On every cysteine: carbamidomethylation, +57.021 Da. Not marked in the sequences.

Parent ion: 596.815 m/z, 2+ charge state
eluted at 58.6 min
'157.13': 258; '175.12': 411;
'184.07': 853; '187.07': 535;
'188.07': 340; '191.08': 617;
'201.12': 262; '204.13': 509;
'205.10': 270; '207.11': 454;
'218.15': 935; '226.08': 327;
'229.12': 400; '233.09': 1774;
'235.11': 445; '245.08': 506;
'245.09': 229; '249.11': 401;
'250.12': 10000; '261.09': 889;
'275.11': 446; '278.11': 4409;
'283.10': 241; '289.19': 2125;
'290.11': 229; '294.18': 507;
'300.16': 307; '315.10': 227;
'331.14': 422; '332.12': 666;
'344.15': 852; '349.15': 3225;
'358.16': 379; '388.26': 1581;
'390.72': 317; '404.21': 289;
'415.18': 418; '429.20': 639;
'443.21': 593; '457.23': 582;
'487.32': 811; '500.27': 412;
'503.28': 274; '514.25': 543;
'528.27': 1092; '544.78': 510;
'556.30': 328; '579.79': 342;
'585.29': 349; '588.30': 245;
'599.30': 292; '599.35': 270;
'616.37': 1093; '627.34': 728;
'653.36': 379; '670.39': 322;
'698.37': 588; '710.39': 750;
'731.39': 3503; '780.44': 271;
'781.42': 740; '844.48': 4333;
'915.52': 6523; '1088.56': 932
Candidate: NYALDEVVAAK (confidence 99%)
Elemental formula: C53H85N13O18
Calculated monoisotopic mass: 1191.6136 Da
Explained intensity: 72%
Backbone bonds with an ion: 8 of 10
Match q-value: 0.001
Source protein: Photosystem I reaction center subunit IV, chloroplastic (PSAE, P12352)
Protein positions: 87-97
Protein's organism: Chlamydomonas reinhardtii
Cleavage: one end was not made by the enzyme
Order not shown by the fragments: N1-Y2, A10-K11
Interpreted peaks:
| m/z | ion |
|---|---|
| 250.12 | a(2) |
| 915.52 | y(9) |
| 278.11 | b(2) |
| 844.48 | y(8) |
| 731.39 | y(7) |
| 349.15 | b(3) |
| 289.19 | y(3) |
| 388.26 | y(4) |
| 616.37 | y(6) |
| 218.15 | y(2) |
| 261.09 | b(2)-17 |
| 344.15 | DEV internal |
| 487.32 | y(5) |
| 332.12 | b(3)-17 |
| 429.20 | ALDE internal |
| 443.21 | DEVV internal |
| 457.23 | LDEV internal |
| 245.08 | DE internal |
| 207.11 | YA-28 internal |
| 235.11 | YA internal |
| 331.14 | b(3)-18 |
| 229.12 | LD internal |
| 358.16 | LDE internal |
| 300.16 | ALD internal |
| 201.12 | y(2)-17 |
| 588.30 | p-17^2+ |

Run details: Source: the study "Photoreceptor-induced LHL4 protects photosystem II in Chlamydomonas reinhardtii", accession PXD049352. The material is from Chlamydomonas reinhardtii. The study examines how the LHC-like protein LHL4, induced by UV-B and blue light photoreceptor signalling in Chlamydomonas reinhardtii, protects photosystem II under light stress. Crosslinking mass spectrometry was applied to LHL4-containing blue native gel bands from thylakoids to map its interaction with monomeric photosystem II core complexes. Enzymatic digestion was performed using trypsin. The measurements were made on Orbitrap Exploris 480.